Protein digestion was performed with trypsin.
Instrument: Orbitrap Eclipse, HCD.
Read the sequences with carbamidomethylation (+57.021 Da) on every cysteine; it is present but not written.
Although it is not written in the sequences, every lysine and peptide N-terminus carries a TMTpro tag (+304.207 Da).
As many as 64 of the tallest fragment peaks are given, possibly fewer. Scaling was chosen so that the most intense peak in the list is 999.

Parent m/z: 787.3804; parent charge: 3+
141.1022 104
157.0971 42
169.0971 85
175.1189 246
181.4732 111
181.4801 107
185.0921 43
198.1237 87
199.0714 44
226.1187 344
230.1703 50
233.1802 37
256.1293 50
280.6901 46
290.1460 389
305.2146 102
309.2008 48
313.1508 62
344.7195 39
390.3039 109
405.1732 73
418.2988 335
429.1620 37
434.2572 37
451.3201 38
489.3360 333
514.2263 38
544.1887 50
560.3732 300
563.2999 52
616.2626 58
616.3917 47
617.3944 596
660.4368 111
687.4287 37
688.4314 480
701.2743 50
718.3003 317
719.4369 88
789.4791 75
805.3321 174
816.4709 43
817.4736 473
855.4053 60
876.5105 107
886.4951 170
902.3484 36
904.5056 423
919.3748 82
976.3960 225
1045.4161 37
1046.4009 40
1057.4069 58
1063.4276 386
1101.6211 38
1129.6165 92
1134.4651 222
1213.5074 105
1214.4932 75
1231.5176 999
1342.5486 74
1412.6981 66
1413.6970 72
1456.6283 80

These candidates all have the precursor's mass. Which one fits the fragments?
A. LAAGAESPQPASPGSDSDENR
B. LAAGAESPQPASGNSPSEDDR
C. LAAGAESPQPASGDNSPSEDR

Answer: B (LAAGAESPQPASGNSPSEDDR).

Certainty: 99%
Matched peaks:
ion	m/z
y1	175.1189
y2	290.1460
y3	405.1732
y6	718.3003
y7	805.3321
y8	919.3748
y9	976.3960
y10	1063.4276
y11	1134.4651
y12	1231.5176
y12++	616.2626
y14	1456.6283
b1	418.2988
b2	489.3360
b3	560.3732
b4	617.3944
b5	688.4314
b6	817.4736
b7	904.5056
b9	1129.6165
y6-NH3	701.2743
y8-NH3	902.3484
y10-H2O	1045.4161
y10-NH3	1046.4009
y12-H2O	1213.5074
y12-NH3	1214.4932
y13-NH3	1342.5486
b7-H2O	886.4951
a1	390.3039
a5	660.4368
a6	789.4791
a7	876.5105
a9	1101.6211
int. PA-CO	141.1022
int. SP-CO	157.0971
int. PA	169.0971
int. SP	185.0921
int. PQ-CO	198.1237
int. PQ	226.1187
int. PAS	256.1293
int. SPQ	313.1508
int. PSED	429.1620
int. PASGNS	514.2263
int. PSEDD	544.1887
cleaved tag	305.2146